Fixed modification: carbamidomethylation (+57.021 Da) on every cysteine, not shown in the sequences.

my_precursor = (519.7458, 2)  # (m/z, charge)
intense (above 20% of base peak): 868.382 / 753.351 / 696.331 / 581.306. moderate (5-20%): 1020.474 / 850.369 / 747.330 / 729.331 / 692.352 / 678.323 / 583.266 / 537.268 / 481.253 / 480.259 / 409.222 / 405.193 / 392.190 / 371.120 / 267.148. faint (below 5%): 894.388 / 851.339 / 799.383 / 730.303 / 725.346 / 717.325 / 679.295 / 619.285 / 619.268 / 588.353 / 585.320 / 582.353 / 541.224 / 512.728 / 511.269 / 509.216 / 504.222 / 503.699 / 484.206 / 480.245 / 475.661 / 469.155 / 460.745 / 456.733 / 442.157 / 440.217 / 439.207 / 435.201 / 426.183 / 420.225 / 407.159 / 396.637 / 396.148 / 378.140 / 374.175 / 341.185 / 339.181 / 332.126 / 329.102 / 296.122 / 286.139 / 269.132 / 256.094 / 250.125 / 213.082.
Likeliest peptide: GLDGDTAAYR - very strong, 99%
Mods: none | Monoisotopic mass: 1037.4778 Da | Precursor error: -0.7 ppm | Protein match: ECF RNA polymerase sigma factor SigF (sigF, A0A0H3CCX2) | Residues: 15-24 | Species: Caulobacter vibrioides | Order taken from the database: G1-L2, A8-R10
Fragment ions:
409.22	y3+
480.26	y4+
581.31	y5+
696.33	y6+
753.35	y7+
868.38	y8+
286.14	b3+
392.19	y3-NH3+
678.32	y6-H2O+
679.30	y6-NH3+
850.37	y8-H2O+
851.34	y8-NH3+
426.18	y8-NH3++
541.22	b6-H2O+

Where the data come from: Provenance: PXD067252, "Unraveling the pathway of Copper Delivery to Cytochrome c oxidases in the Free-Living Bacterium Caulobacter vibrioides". Derived from Caulobacter vibrioides NA1000. Experimental condition: strain: NA1000; material: whole cells. Protease: trypsin. Spectra were acquired on timsTOF Pro.